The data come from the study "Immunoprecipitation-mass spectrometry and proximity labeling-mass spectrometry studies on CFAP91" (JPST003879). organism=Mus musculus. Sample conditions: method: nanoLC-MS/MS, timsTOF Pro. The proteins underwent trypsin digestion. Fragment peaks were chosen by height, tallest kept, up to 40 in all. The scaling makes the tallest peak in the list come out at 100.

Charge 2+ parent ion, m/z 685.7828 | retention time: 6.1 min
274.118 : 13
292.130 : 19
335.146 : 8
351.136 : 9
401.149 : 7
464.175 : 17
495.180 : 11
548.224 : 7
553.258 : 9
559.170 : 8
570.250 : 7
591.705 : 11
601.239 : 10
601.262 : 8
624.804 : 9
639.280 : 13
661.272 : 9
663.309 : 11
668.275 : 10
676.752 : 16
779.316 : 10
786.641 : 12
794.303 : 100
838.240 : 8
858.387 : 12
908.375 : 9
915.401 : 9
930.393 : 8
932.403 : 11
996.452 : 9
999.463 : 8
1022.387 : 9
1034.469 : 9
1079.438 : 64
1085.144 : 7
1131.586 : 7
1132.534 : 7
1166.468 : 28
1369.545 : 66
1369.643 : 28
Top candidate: (cam)-FSGDLDDQTC(cam)R
Posterior probability: 85%
Precursor error: -4.2 ppm; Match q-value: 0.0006; Protein: Lupus La protein homolog (Ssb, P32067); Position in protein: 235-245; Species: Mus musculus; Precursor neutral mass: 1369.551 Da; Stretches of unproven order: G3-D4, D6-T9, C10-R11
Fragment assignments: 274.118 -> b(2)-H2O; 292.130 -> b(2); 335.146 -> y(2); 464.175 -> b(4); 661.272 -> y(5)-H2O; 794.303 -> y(6); 1079.438 -> y(9); 1166.468 -> y(10)